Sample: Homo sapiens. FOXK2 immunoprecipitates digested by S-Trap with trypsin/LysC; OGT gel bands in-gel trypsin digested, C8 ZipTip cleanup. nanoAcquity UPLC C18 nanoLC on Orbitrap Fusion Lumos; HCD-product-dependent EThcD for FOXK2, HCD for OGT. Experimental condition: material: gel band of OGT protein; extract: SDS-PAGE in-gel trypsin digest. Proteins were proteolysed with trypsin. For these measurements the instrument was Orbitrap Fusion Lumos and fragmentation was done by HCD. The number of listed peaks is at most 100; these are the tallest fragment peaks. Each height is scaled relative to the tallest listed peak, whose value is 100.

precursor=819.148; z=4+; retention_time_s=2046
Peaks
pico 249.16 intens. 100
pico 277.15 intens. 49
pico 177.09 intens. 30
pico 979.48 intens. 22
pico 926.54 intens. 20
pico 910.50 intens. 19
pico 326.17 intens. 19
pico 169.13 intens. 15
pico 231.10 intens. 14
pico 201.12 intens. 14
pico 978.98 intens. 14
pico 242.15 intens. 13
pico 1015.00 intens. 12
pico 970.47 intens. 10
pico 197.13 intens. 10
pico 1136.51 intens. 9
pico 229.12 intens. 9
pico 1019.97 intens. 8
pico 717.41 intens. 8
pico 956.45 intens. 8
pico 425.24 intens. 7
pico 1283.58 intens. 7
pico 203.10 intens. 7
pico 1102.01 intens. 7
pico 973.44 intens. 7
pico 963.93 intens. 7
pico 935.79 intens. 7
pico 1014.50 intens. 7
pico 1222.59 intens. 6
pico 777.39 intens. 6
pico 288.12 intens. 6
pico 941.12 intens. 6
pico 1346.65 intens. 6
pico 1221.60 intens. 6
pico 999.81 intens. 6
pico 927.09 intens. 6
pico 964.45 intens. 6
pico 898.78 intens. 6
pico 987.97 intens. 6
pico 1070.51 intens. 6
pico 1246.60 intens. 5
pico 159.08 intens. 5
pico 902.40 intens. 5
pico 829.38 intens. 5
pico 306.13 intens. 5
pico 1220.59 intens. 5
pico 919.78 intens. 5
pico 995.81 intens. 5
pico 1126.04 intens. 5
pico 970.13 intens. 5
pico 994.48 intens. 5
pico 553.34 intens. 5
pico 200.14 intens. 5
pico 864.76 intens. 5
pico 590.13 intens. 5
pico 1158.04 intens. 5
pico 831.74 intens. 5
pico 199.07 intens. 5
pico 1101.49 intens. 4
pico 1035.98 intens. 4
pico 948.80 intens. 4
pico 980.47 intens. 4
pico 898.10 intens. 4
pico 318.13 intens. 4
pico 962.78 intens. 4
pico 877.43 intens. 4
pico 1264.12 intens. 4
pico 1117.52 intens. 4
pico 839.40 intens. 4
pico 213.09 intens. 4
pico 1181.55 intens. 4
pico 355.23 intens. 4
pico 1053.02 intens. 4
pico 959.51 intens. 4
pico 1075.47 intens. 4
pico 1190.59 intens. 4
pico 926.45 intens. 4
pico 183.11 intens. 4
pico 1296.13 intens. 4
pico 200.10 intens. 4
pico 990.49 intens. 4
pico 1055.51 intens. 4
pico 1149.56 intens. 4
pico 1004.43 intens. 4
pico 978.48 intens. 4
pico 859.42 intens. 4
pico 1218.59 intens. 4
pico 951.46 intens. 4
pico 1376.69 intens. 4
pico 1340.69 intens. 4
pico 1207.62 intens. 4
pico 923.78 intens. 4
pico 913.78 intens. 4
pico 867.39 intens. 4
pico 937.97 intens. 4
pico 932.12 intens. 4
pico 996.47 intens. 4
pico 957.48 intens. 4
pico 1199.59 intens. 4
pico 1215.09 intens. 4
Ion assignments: 249.16 is a2 | 277.15 is b2 | 177.09 is y2 | 326.17 is PVE internal | 425.24 is PVEV internal | 288.12 is y3-H2O | 999.81 is y26+++ | 159.08 is y2-H2O | 306.13 is y3 | 1158.04 is b19++ | 1101.49 is b18++ | 1035.98 is b17++ | 318.13 is TES internal | 1117.52 is b8 | 959.51 is y9 | 1296.13 is y23-H2O++ | 200.10 is AAG internal | 1340.69 is y12
Best hit: LYLQM(+15.99)WEHYAAGNKPDHMIKPVEVTESA - 0.85
Modified residues: oxidation on M5; Chemical formula: C147H221N37O44S2; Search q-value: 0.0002; From protein: UDP-N-acetylglucosamine--peptide N-acetylglucosaminyltransferase 110 kDa subunit (OGT, O15294); Residues: 1019-1046; Taxon: Homo sapiens; Measured neutral mass: 3272.563 Da; Order taken from the database: L1-Y2, L3-H8, Y9-D16, K20-T25, S27-A28